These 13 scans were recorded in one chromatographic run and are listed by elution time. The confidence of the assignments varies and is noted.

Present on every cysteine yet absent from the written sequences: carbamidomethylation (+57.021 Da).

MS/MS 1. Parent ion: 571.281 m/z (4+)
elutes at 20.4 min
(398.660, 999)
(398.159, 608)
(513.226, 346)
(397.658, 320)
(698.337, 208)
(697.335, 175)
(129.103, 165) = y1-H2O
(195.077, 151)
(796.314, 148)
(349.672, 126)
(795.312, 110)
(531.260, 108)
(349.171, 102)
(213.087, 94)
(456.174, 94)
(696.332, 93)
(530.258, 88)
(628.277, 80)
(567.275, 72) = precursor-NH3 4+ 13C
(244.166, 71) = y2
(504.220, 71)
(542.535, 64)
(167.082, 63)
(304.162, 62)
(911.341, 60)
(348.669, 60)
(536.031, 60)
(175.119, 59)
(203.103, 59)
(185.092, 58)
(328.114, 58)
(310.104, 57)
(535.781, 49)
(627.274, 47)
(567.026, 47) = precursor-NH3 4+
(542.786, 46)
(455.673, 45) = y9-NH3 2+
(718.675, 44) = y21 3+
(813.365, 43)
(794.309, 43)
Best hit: KADGVKPQTNSTKN[+0.9840]SAAAT[+79.9663]SPK
Confidence: 0.15
Close rivals: KADGVKPQTN[+0.9840]STKNSAAAT[+79.9663]SPK (confidence 0.10)

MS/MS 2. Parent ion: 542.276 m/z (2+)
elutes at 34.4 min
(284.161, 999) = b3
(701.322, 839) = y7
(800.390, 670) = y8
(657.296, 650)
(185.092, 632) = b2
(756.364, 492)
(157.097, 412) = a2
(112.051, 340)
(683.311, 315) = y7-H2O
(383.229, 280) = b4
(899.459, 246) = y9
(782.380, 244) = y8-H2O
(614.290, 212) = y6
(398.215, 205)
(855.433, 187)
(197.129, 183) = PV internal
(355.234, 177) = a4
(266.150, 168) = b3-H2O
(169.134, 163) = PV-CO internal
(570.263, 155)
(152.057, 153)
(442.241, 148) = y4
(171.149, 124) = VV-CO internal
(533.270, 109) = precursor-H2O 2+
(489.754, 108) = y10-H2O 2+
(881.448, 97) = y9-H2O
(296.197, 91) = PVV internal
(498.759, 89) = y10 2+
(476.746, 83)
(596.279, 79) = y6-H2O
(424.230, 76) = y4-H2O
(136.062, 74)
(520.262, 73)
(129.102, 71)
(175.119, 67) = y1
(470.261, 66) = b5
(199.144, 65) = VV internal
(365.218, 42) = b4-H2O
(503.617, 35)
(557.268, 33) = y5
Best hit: SPVVSGDTS[-18.0106]PR
Confidence: 0.55
Close rivals: SPVVSGDT[-18.0106]SPR (confidence 0.35)
The fragments leave the site open.

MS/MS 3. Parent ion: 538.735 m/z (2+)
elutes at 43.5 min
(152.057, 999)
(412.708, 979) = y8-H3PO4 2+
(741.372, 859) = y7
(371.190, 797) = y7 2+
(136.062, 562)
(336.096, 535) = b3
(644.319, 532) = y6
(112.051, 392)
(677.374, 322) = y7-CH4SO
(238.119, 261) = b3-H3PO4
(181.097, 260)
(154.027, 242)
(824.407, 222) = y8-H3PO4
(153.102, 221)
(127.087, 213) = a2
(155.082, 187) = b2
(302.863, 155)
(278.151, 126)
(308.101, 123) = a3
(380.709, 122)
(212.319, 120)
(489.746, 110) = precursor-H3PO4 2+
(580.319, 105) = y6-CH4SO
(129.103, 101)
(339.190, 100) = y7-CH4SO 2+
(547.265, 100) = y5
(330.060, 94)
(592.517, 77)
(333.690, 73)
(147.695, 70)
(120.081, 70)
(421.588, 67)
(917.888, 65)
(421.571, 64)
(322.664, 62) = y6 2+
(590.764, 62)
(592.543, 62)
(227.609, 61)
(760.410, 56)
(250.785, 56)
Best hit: GPT[+79.9663]PPAM[+15.9949]GPR
Confidence: 0.65

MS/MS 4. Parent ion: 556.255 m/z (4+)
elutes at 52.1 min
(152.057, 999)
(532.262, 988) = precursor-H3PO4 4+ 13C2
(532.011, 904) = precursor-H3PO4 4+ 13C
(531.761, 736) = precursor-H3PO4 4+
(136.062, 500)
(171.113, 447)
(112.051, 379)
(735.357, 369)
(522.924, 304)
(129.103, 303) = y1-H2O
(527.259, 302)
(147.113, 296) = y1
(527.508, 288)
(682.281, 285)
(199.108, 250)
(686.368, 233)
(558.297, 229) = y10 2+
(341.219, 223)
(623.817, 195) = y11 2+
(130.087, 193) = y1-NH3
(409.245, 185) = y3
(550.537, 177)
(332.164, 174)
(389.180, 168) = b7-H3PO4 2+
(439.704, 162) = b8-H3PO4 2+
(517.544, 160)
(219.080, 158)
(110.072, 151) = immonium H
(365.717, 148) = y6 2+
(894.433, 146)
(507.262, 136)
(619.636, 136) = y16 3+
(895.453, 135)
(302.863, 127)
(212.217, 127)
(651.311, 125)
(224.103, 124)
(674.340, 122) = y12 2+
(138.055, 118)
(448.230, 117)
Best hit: S[+79.9663]PTHEKN[+0.9840]TMGAQEAHIYVK
Confidence: 0.80

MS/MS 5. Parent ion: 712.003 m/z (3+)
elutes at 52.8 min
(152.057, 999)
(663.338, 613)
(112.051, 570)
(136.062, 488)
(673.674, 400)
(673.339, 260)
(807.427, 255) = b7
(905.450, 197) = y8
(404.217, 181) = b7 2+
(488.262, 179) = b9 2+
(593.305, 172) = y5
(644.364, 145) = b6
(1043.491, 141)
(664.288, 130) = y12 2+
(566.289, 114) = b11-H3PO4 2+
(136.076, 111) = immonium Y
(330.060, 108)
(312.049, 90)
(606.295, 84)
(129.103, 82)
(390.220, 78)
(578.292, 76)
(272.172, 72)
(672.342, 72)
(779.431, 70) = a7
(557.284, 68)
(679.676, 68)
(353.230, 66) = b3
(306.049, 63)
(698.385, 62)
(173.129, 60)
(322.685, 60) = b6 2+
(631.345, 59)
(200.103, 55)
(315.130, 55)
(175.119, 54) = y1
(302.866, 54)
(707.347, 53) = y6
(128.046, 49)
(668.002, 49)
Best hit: PVRPGHYPASS[+79.9663]PTNPYGTR
Confidence: 0.65
Close rivals: PVRPGHYPAS[+79.9663]SPTNPYGTR (confidence 0.25)
The fragments leave the site open.

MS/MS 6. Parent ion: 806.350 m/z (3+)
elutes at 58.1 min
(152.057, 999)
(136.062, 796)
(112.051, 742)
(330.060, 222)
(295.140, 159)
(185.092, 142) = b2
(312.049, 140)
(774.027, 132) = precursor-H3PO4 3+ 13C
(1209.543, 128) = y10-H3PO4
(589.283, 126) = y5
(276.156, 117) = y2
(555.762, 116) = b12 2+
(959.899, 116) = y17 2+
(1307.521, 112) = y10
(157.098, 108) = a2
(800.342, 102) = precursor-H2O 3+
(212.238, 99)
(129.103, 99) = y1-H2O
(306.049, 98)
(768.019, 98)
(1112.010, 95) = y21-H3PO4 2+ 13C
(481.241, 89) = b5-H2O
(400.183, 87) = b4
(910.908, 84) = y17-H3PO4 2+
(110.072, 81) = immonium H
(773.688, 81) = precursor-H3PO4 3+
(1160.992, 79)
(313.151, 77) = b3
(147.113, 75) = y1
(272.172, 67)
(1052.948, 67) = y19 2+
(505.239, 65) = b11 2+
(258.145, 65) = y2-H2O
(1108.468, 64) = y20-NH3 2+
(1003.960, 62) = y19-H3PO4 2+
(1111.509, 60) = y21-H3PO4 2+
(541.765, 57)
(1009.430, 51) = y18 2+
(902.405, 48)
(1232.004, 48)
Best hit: PSQSVTGSAGHTPYYQS[+79.9663]PTDEK
Confidence: 0.90

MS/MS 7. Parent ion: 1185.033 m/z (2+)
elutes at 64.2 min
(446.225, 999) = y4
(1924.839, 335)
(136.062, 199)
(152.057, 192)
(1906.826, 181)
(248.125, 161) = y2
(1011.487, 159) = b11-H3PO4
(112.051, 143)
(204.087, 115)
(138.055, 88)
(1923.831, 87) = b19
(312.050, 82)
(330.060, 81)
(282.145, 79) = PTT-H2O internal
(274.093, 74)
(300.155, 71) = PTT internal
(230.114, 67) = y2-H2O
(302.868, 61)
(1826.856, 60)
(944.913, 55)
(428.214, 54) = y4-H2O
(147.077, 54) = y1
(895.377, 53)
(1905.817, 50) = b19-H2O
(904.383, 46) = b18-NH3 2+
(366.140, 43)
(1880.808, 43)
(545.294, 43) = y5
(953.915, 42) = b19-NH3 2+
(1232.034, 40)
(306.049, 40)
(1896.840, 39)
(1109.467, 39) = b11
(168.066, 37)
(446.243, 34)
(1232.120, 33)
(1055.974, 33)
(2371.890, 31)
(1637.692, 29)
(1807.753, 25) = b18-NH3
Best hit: SAT[+79.9663]PATDGRATPATEESTVPTTQ
Confidence: 0.25
Close rivals: SATPATDGRAT[+79.9663]PATEESTVPTTQ (confidence 0.20); S[+79.9663]ATPATDGRATPATEESTVPTTQ (confidence 0.10)
The fragments leave the site open.

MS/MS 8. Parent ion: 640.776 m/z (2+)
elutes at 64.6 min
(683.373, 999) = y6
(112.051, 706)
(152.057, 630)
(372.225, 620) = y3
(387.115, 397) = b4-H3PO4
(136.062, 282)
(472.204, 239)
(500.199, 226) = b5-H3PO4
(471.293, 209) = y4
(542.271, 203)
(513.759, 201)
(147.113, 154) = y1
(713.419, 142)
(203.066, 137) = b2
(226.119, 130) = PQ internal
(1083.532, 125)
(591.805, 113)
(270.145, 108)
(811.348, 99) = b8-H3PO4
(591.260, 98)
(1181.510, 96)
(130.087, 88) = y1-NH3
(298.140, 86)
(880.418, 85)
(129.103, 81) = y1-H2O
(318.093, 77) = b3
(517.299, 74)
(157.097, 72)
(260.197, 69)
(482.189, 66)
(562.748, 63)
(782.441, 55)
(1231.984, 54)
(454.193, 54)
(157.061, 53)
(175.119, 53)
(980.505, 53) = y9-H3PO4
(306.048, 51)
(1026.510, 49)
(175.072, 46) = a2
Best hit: SDDS[+79.9663]IPDVPQK
Confidence: 0.99

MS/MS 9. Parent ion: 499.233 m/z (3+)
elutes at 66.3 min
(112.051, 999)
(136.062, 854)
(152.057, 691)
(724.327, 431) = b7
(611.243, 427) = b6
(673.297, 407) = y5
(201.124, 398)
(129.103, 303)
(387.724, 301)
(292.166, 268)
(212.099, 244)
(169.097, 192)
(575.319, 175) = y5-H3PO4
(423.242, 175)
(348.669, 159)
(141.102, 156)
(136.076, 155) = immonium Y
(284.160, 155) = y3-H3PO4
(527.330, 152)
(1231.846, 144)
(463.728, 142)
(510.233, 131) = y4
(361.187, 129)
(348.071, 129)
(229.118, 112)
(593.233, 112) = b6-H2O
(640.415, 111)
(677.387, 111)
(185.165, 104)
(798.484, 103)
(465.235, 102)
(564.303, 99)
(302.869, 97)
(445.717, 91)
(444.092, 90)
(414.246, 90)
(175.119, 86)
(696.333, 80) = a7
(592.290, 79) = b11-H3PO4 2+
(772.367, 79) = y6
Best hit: TDHGAEIVYKS[+79.9663]PV
Confidence: 0.99

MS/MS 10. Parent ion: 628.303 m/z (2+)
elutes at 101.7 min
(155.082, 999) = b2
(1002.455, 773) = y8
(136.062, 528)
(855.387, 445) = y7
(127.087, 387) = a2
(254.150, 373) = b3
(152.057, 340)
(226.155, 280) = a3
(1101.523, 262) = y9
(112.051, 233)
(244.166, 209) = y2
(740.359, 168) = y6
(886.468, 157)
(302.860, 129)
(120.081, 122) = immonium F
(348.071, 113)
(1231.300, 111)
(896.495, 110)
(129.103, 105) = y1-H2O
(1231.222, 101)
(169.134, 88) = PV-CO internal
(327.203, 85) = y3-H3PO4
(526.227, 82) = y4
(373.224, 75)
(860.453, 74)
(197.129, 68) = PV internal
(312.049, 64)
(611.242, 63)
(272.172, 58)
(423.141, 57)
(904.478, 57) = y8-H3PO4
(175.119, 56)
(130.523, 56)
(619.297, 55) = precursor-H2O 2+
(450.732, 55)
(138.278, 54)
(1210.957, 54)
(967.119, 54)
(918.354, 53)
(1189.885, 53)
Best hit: GPVFDLTTT[+79.9663]PK
Confidence: 0.90
Close rivals: GPVFDLTT[+79.9663]TPK (confidence 0.05)
The fragments leave the site open.

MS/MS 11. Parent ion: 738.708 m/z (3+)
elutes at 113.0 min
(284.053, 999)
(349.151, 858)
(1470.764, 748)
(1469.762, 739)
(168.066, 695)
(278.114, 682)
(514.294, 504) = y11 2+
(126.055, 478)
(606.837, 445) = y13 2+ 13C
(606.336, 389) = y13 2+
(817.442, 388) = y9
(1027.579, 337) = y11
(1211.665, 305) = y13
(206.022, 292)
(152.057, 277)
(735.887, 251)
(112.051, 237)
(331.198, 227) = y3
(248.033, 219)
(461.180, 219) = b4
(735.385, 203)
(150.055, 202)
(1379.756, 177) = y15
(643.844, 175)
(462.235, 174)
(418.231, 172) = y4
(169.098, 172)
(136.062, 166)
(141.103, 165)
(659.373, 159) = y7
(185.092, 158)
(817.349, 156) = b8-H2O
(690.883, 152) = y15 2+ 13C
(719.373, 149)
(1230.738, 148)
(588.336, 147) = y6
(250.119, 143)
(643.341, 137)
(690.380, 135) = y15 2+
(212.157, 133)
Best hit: PS[+79.9663]PVSSTVPAPSPLSAAAVSPSK
Confidence: 0.45
Close rivals: PSPVSS[+79.9663]TVPAPSPLSAAAVSPSK (confidence 0.25); PSPVS[+79.9663]STVPAPSPLSAAAVSPSK (confidence 0.20)
The fragments leave the site open.

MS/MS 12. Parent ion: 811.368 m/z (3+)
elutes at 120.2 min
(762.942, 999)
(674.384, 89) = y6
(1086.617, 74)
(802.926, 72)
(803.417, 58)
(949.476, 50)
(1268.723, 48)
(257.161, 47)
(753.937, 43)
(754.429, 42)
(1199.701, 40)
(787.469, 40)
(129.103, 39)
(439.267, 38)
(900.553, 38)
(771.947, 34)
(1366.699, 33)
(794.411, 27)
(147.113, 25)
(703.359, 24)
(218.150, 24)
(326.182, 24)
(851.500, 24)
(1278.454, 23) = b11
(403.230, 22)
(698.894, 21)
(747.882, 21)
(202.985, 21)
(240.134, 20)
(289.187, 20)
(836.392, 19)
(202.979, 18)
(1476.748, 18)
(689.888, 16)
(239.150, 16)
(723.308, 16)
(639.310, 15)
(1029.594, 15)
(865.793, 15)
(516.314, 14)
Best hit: HSSLPTES[+79.9663]DEDIAPAQQVDIVT
Confidence: 0.20
Close rivals: HSSLPT[+79.9663]ESDEDIAPAQQVDIVT (confidence 0.10); PYECSECGKSFAESSSLTKHK (confidence 0.05); HSS[+79.9663]LPTESDEDIAPAQQVDIVT (confidence 0.05)

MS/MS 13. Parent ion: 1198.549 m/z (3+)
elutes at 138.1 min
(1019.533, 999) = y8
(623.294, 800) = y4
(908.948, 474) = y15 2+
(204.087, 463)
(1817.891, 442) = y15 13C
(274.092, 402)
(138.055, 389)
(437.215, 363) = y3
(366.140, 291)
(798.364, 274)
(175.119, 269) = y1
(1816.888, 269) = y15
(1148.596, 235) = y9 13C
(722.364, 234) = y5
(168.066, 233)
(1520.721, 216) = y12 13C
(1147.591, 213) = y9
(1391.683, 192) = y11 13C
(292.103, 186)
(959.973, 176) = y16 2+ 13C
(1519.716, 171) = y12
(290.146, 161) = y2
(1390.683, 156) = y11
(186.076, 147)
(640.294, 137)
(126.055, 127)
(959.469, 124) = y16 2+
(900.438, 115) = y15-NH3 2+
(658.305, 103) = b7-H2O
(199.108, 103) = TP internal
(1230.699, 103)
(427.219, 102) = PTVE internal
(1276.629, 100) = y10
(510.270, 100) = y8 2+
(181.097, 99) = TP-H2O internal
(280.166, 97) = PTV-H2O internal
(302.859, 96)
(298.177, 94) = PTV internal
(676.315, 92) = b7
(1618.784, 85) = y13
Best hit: AESTSSISS[+79.9663]TNSLSAATTPTVENEQPSLVWFDR as its M+1 isotope
Confidence: 0.20
Close rivals: AESTSSISSTNS[+79.9663]LSAATTPTVENEQPSLVWFDR as its M+1 isotope (confidence 0.15); AESTSSIS[+79.9663]STNSLSAATTPTVENEQPSLVWFDR as its M+1 isotope (confidence 0.15); AESTSSISSTNSLS[+79.9663]AATTPTVENEQPSLVWFDR as its M+1 isotope (confidence 0.15)
The fragments leave the site open.

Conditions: Source species: Homo sapiens. Recorded for this sample: material: brain tissue, entorhinal cortex; clinical group: Alzheimer's disease (Braak stage III-IV); extract: Fe(III)-IMAC phosphopeptide enrichment. Peptides were produced with trypsin as the protease. Fragmentation by HCD; spectra measured on Q Exactive HF.